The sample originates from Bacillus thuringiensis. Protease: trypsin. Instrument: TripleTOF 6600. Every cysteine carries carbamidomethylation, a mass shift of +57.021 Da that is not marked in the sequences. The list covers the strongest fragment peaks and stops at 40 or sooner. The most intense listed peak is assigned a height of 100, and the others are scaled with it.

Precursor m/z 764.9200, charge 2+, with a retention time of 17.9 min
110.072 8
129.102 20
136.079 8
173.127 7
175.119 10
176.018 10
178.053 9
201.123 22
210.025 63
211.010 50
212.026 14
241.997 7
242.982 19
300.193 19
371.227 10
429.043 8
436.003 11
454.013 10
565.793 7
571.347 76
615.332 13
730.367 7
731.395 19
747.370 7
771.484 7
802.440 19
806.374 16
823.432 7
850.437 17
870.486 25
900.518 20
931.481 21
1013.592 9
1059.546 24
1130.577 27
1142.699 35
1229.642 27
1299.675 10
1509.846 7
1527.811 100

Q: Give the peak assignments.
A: 173.127 (a2), 175.119 (y1), 201.123 (b2), 300.193 (b3), 565.793 (y10^2+), 615.332 (y11^2+), 731.395 (y6), 802.440 (y7), 931.481 (y8), 1059.546 (y9), 1130.577 (y10), 1229.642 (y11)

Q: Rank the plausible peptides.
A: SIVVAQEAAEEVKR, 99%

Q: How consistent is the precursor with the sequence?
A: The expected m/z is 764.9201, making the error -0.1 ppm.